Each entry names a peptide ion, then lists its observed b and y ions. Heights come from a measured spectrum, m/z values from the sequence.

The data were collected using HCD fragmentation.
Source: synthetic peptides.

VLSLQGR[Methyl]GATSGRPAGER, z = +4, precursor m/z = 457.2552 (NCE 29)
175.119   20 "y1"; 213.160   40 "b2"; 429.229   20 "y13(3+)"; 471.915   50 "y14(3+)"; 509.610   60 "y15(3+)"; 529.273   30 "y5"; 529.771   20 "y11(2+)"; 538.620   999 "y16(3+)"; 576.315   290 "y17(3+)"

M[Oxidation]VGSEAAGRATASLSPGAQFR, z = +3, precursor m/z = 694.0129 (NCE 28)
175.119   30 "y1"; 247.111   190 "b2"; 304.133   70 "b3"; 338.182   160 "y6(2+)"; 381.698   30 "y7(2+)"; 391.165   20 "b4"; 473.724   10 "b10(2+)"; 517.275   10 "y10(2+)"; 520.207   20 "b5"; 521.283   10 "y4"
524.248   20 "b11(2+)"; 559.767   10 "b12(2+)"; 578.305   40 "y5"; 603.283   40 "b13(2+)"; 675.357   350 "y6"; 703.341   20 "b15(2+)"; 709.879   70 "y14(2+)"; 745.397   90 "y15(2+)"; 762.389   180 "y7"; 780.916   180 "y16(2+)"
845.437   110 "y17(2+)"; 875.473   30 "y8"; 888.953   160 "y18(2+)"; 917.464   999 "y19(2+)"; 962.505   60 "y9"; 966.998   70 "y20(2+)"; 1033.542   20 "y10"; 1134.590   10 "y11"; 1318.642   10 "b14"

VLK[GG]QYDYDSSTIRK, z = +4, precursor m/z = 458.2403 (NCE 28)
147.113   130 "y1"; 213.160   410 "b2"; 228.152   60 "b3(2+)"; 302.692   110 "y5(2+)"; 303.214   70 "y2"; 346.208   529 "y6(2+)"; 403.722   370 "y7(2+)"; 416.298   220 "y3"; 455.298   170 "b3"; 485.254   789 "y8(2+)"
517.346   350 "y4"; 539.934   450 "y12(3+)"; 542.767   999 "y9(2+)"; 577.628   310 "y13(3+)"; 583.356   120 "b4"; 604.378   490 "y5"; 624.299   689 "y10(2+)"; 688.328   310 "y11(2+)"; 691.410   749 "y6"; 806.437   579 "y7"
969.500   160 "y8"

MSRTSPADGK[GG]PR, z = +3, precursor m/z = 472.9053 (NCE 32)
175.119   60 "y1"; 257.658   50 "y3(2+)"; 272.172   699 "y2"; 282.134   70 "b5(2+)"; 286.169   40 "y4(2+)"; 330.660   300 "b6(2+)"; 343.683   30 "y5(2+)"; 366.179   40 "b7(2+)"; 375.181   30 "b3"; 423.692   20 "b8(2+)"
427.728   100 "y7(2+)"; 476.229   20 "b4"; 514.310   110 "y3"; 563.261   809 "b5"; 571.331   719 "y4"; 573.272   30 "b10(2+)"; 599.818   20 "y10(2+)"; 643.334   360 "y11(2+)"; 686.358   999 "y5"; 731.350   170 "b7"
757.395   320 "y6"; 846.377   180 "b8"; 854.448   50 "y7"; 903.399   50 "b9"; 1042.528   10 "y9"

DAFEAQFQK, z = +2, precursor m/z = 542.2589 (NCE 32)
147.113   150 "y1"; 187.071   350 "b2"; 275.171   160 "y2"; 334.140   160 "b3"; 422.240   410 "y3"; 534.219   70 "b5"; 550.298   150 "y4"; 621.336   999 "y5"; 750.378   909 "y6"; 897.446   549 "y7"

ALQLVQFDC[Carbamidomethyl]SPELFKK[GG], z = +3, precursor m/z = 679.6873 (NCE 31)
185.128   270 "b2"; 261.156   230 "y1"; 313.187   609 "b3"; 325.205   10 "y4(2+)"; 389.251   360 "y2"; 426.271   340 "b4"; 438.253   639 "y6(2+)"; 481.769   60 "y7(2+)"; 525.340   230 "b5"; 536.319   370 "y3"
561.784   30 "y8(2+)"; 619.298   10 "y9(2+)"; 649.403   310 "y4"; 653.398   90 "b6"; 692.832   70 "y10(2+)"; 756.861   70 "y11(2+)"; 778.446   150 "y5"; 800.466   60 "b7"; 806.395   120 "y12(2+)"; 862.937   70 "y13(2+)"
875.499   999 "y6"; 915.493   40 "b8"; 926.967   50 "y14(2+)"; 962.531   200 "y7"; 1122.561   110 "y8"; 1162.556   20 "b10"; 1237.588   110 "y9"; 1384.657   120 "y10"; 1512.715   20 "y11"

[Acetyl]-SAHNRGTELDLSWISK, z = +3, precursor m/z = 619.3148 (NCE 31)
147.113   240 "y1"; 234.145   809 "y2"; 304.649   70 "b5(2+)"; 333.159   40 "b6(2+)"; 338.146   120 "b3"; 347.229   170 "y3"; 383.683   150 "b7(2+)"; 448.204   509 "b8(2+)"; 452.189   30 "b4"; 504.746   190 "b9(2+)"
533.308   110 "y4"; 562.260   999 "b10(2+)"; 608.290   30 "b5"; 618.802   340 "b11(2+)"; 620.340   220 "y5"; 662.318   569 "b12(2+)"; 702.878   40 "y12(2+)"; 733.424   200 "y6"; 755.358   90 "b13(2+)"; 759.899   320 "y13(2+)"
828.429   230 "y14(2+)"; 848.451   260 "y7"; 855.416   20 "b15(2+)"; 863.947   70 "y15(2+)"; 895.402   150 "b8"; 961.535   100 "y8"; 1008.486   40 "b9"; 1090.578   30 "y9"; 1123.513   70 "b10"; 1236.597   30 "b11"
1323.629   100 "b12"; 1509.708   30 "b13"

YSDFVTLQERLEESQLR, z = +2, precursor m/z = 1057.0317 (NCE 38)
175.119   611 "y1"; 251.103   111 "b2"; 366.130   555 "b3"; 503.294   351 "y4"; 513.198   148 "b4"; 515.786   166 "y8(2+)"; 612.266   55 "b5"; 632.336   259 "y5"; 713.314   37 "b6"; 751.402   55 "y12(2+)"
761.379   92 "y6"; 874.463   999 "y7"

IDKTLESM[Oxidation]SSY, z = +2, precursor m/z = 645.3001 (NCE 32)
182.081   999 "y1"; 229.118   220 "b2"; 269.113   659 "y2"; 356.145   130 "y3"; 357.213   150 "b3"; 394.213   40 "b7(2+)"; 458.261   290 "b4"; 467.731   70 "b8(2+)"; 503.181   80 "y4"; 571.345   210 "b5"
590.213   100 "y5"; 700.388   390 "b6"; 719.255   40 "y6"; 787.420   210 "b7"; 934.455   150 "b8"; 1021.487   120 "b9"; 1061.482   90 "y9"; 1108.519   60 "b10"; 1176.509   130 "y10"

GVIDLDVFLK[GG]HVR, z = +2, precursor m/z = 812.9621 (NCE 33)
157.097   220 "b2"; 175.119   140 "y1"; 270.181   150 "b3"; 274.187   160 "y2"; 385.208   280 "b4"; 411.246   390 "y3"; 498.292   50 "b5"; 506.806   110 "y7(2+)"; 564.320   90 "y8(2+)"; 613.319   150 "b6"
620.862   230 "y9(2+)"; 653.384   480 "y4"; 678.375   210 "y10(2+)"; 712.388   40 "b7"; 734.917   290 "y11(2+)"; 766.468   330 "y5"; 859.456   70 "b8"; 913.537   999 "y6"; 1012.605   559 "y7"; 1127.632   869 "y8"
1240.716   310 "y9"; 1351.737   40 "b11"; 1355.743   599 "y10"; 1468.827   100 "y11"